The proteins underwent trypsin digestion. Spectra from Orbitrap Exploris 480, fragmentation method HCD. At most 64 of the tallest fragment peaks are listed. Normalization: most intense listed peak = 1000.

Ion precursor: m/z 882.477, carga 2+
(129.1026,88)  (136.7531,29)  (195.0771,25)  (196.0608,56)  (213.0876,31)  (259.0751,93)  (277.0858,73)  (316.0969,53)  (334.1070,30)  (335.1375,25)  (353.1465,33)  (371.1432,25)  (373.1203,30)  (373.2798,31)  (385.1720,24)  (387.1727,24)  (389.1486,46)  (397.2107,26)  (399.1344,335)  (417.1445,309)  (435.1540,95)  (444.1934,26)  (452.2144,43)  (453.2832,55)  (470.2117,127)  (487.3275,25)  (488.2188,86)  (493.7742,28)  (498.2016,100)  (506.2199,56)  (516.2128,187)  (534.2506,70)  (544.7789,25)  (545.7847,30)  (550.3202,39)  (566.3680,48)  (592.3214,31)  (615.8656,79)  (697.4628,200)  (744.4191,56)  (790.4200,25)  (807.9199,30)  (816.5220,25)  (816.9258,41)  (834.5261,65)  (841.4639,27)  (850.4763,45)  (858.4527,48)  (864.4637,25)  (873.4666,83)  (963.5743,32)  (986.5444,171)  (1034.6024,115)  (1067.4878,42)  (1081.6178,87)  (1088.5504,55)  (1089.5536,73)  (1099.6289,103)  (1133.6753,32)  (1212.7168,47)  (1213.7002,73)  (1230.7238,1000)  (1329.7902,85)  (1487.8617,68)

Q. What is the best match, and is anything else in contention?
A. EM(+15.99)GTVPVAEHPLNKLI (very strong)

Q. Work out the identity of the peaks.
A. 213.0876: b2-CH4SO, 259.0751: b2-H2O, 277.0858: b2, 316.0969: b3-H2O, 334.1070: b3, 373.2798: y3, 397.2107: internal PVAE, 417.1445: b4-H2O, 435.1540: b4, 453.2832: internal PLNK, 487.3275: y4, 516.2128: b5-H2O, 534.2506: b10++, 566.3680: internal PLNKL, 615.8656: y11++, 697.4628: y6, 807.9199: b15-H2O++, 816.9258: b15++, 834.5261: y7, 850.4763: p-CH4SO++, 873.4666: p-H2O++, 963.5743: y8, 1034.6024: y9, 1067.4878: b10, 1133.6753: y10, 1212.7168: y11-H2O, 1213.7002: y11-NH3, 1230.7238: y11, 1329.7902: y12, 1487.8617: y14

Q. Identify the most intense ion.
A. m/z 1230.7238, ion y11, the last 11 residues (PVAEHPLNKLI), charge 1+.

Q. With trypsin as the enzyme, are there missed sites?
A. Missed cleavage count: 1; located after K14.